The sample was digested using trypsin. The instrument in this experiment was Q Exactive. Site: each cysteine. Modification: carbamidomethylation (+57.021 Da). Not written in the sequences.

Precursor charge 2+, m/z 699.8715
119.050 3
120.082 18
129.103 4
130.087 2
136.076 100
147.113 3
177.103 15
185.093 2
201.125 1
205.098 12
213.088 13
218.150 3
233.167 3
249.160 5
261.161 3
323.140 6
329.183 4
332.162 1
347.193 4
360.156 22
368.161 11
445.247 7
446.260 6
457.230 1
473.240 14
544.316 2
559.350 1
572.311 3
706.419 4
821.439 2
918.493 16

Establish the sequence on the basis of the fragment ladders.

The 2+ precursor at m/z 699.8715 corresponds to a neutral mass of 1397.728 Da.

From the C-terminus, the y series, with water plus one proton (19.018) as its origin:
y1 147.113: +128.095 = K
y2 218.150: +71.037 = A
y3 347.193: +129.043 = E
y4 446.260: +99.067 = V
y5 559.350: +113.090 = L/I
y6 706.419: +147.069 = F
y7 821.439: +115.020 = D
y8 918.493: +97.054 = P
From the last y ion up to MH+: 480.24 = an unread stretch

Reading from the N-terminal end, the b series starts at a proton (1.007):
b2 205.098: +204.091 = possibly F + G
b3 368.161: +163.063 = Y

Between the cleavages of b 368.161 and y 918.493, by the precursor mass: 113.09 = L/I

Partial sequence: <gap 204.091>YLPDFLVEAK. L is written for L/I.

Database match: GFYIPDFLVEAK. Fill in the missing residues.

The gap of 204.091 is GF, calculated 204.090.
The peptide's calculated mass is 1397.723 Da.

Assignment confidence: almost certain
Peaks accounted for:
147.113,y1
218.150,y2
347.193,y3
446.260,y4
559.350,y5
706.419,y6
821.439,y7
918.493,y8
205.098,b2
368.161,b3
129.103,y1-H2O
130.087,y1-NH3
201.125,y2-NH3
329.183,y3-H2O
177.103,a2
185.093,internal-PD-CO
213.088,internal-PD
233.167,internal-FL-CO
261.161,internal-FL
360.156,internal-PDF
473.240,internal-IPDF
572.311,internal-PDFLV
120.082,immonium F
136.076,immonium Y